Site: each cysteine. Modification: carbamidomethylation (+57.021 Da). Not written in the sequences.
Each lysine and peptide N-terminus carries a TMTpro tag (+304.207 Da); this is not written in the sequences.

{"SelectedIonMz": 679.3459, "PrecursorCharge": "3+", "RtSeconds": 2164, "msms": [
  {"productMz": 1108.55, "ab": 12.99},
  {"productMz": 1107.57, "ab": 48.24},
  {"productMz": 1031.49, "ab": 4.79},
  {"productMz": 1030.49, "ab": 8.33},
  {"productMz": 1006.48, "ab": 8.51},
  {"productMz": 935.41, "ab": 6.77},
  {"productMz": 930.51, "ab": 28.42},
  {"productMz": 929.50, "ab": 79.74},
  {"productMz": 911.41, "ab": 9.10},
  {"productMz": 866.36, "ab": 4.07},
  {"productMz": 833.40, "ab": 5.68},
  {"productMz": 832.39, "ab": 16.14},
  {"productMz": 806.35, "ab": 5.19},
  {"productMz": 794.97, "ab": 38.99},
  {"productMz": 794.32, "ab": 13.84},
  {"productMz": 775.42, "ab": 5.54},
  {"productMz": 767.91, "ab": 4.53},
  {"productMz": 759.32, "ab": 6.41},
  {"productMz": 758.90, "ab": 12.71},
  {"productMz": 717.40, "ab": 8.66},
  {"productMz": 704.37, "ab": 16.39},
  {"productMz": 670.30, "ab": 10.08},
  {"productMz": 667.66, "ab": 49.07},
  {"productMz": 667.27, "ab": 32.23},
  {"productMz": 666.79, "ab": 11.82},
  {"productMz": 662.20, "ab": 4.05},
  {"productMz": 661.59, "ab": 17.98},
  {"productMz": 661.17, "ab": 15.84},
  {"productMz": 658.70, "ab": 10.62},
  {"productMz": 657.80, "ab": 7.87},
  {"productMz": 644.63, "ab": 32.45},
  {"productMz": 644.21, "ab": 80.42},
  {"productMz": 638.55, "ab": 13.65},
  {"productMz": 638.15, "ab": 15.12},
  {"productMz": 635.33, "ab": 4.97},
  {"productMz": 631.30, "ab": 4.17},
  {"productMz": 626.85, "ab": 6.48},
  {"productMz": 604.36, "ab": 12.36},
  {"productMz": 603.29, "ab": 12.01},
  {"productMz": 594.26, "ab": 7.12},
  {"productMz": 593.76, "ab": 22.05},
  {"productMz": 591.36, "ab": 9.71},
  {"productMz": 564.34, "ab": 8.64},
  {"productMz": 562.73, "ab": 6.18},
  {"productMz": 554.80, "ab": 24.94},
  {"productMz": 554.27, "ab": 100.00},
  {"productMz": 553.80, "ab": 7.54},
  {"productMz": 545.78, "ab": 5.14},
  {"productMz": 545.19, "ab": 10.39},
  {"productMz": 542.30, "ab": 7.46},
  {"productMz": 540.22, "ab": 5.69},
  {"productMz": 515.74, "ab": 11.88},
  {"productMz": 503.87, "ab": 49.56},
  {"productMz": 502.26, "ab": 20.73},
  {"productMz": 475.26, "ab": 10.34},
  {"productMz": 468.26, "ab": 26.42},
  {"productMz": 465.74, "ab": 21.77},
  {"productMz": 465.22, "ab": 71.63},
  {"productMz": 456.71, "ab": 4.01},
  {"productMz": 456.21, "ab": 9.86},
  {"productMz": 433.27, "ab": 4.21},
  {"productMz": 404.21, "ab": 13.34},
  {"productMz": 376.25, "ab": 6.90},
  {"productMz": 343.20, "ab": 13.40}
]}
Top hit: QSASQEATPGATTPTER
Confidence: 99%
Chemical formula: C77[13C]7H139N23[15N]2O33 | Monoisotopic mass: 2035.0143 Da | Bonds covered: 11 of 16 | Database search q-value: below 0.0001 | Observed mass: 2035.016 Da | Order not fixed by the main ion series: S2-A3, S4-Q5, P14-R17
Peak identities: {"y4": 502.26, "y5": 603.29, "y6": 704.37, "y7": 775.42, "y8": 832.39, "y9": 929.50, "y9^2": 465.22, "y10": 1030.49, "y10^2": 515.74, "b1": 433.27, "b3": 591.36, "b5": 806.35, "b6": 935.41, "b7": 1006.48, "b7^2": 503.87, "b8": 1107.57, "b8^2": 554.27, "b10^2": 631.30, "b11^2": 667.27, "b12^2": 717.40, "b13^2": 767.91, "y9-H2O^2": 456.21, "y11-H2O^2": 542.30, "b11-H2O^2": 657.80, "y15^2 or b13-H2O^2": 758.90, "y8+i": 833.40, "y9+i": 930.51, "y10+i": 1031.49, "b8+i": 1108.55}

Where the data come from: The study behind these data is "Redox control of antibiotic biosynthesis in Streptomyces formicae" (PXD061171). The sample was taken from Streptomyces formicae. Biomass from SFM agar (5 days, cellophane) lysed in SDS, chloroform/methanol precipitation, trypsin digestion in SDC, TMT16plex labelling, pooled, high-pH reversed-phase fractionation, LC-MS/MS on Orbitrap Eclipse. Conditions of this sample: material: whole-cell biomass; medium: SFM agar; time: 5 days growth. The proteins underwent trypsin digestion. MS/MS on Orbitrap Eclipse, fragmentation by CID. MS2 resolution: low (0.5 m/z tolerance).